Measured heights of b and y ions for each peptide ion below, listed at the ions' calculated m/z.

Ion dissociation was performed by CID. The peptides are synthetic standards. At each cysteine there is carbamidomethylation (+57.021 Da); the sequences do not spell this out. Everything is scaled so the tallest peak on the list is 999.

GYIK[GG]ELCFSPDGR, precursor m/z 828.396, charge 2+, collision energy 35
1080.478;999 [y9] 838.351;969 [y7] 531.252;939 [y5] 951.435;829 [y8] 444.220;729 [y4] 1212.572;719 [b9] 661.812;679 [y10++] 718.354;669 [y11++]
678.321;659 [y6] 1125.540;619 [b8] 978.471;340 [b7] 818.441;320 [b6] 705.357;250 [b5] 576.314;240 [b4] 1322.616;230 [y10] 1424.651;230 [b11]
799.885;100 [y12++] 232.140;80 [y2] 347.167;70 [y3] 334.176;50 [b3] 1481.673;40 [b12] 1309.625;20 [b10] 1435.700;20 [y11]

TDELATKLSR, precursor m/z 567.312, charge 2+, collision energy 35
459.209;999 [b4] 675.415;739 [y6] 604.378;547 [y5] 375.235;315 [y3] 346.124;301 [b3] 503.330;274 [y4] 788.499;246 [y7] 394.753;233 [y7++]
516.788;192 [y9++] 217.082;164 [b2] 262.151;110 [y2] 917.541;110 [y8] 175.119;68 [y1] 530.246;68 [b5] 872.472;68 [b8] 338.211;41 [y6++]
631.293;41 [b6] 959.504;41 [b9] 759.388;27 [b7] 302.692;14 [y5++] 480.256;14 [b9++]

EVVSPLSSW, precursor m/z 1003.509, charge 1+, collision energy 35
589.298;999 [y5] 676.330;609 [y6] 799.420;390 [b8] 712.388;210 [b7] 625.356;150 [b6] 775.398;110 [y7] 379.161;60 [y3] 415.219;20 [b4]
512.271;10 [b5]

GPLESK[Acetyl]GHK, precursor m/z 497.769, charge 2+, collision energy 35
598.331;999 [y5] 727.373;989 [y6] 840.457;450 [y7] 469.259;420 [y8++] 848.426;320 [b8] 420.732;260 [y7++] 341.193;220 [y3] 268.166;210 [b3]
397.208;200 [b4] 511.299;200 [y4] 155.081;190 [b2] 284.172;80 [y2] 484.240;60 [b5] 654.346;50 [b6] 147.113;40 [y1] 424.717;40 [b8++]
711.367;30 [b7] 299.669;20 [y5++] 364.190;20 [y6++] 327.676;10 [b6++] 356.187;10 [b7++]

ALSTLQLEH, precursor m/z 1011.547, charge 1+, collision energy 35
856.477;999 [b8] 727.435;852 [b7] 827.426;683 [y7] 398.203;515 [y3] 614.351;358 [b6] 639.346;337 [y5] 526.262;315 [y4] 740.394;315 [y6]
486.292;252 [b5] 940.510;84 [y8] 373.208;32 [b4]